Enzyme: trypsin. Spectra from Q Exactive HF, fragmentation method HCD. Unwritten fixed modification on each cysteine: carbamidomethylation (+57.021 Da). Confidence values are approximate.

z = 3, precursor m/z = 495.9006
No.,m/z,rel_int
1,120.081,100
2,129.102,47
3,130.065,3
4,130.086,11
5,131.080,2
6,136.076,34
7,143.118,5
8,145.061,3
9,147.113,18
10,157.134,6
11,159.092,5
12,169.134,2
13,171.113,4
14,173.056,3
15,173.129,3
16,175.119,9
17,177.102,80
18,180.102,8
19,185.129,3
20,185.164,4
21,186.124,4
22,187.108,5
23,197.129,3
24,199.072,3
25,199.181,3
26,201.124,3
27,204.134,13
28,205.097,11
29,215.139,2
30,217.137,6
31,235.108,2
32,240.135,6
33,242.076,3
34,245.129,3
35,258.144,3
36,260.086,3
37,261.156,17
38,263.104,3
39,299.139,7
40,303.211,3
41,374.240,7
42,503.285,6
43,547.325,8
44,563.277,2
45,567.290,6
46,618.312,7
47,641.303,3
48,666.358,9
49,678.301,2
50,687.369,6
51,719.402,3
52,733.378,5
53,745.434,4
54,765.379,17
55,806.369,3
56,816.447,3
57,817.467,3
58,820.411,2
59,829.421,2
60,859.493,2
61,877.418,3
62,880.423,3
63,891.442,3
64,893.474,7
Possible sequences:
1. GFDGSEKFDELGGK | 0.99
PTMs: none; Chemical formula: C65H96N16O24; Calculated monoisotopic mass: 1484.6783 Da; Cleavages seen: 9 of 13; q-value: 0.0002; Order not shown by the fragments: G1-F2, D3-E6
Peak labels: immonium F 120.081, y1-H2O 129.102, y1-NH3 130.086, y3++ 131.080, internal LG-CO 143.118, internal GS 145.061, y1 147.113, internal LG 171.113, internal DG 173.056, a2 177.102, y2-H2O 186.124, y2-NH3 187.108, y2 204.134, b2 205.097, internal FD-CO 235.108, internal EK-H2O 240.135, internal DGS-H2O 242.076, internal EK 258.144, internal DGS 260.086, y3 261.156, internal FD 263.104, y4 374.240, y5 503.285, y6 618.312, y12++ 641.303, y7 765.379, y8 893.474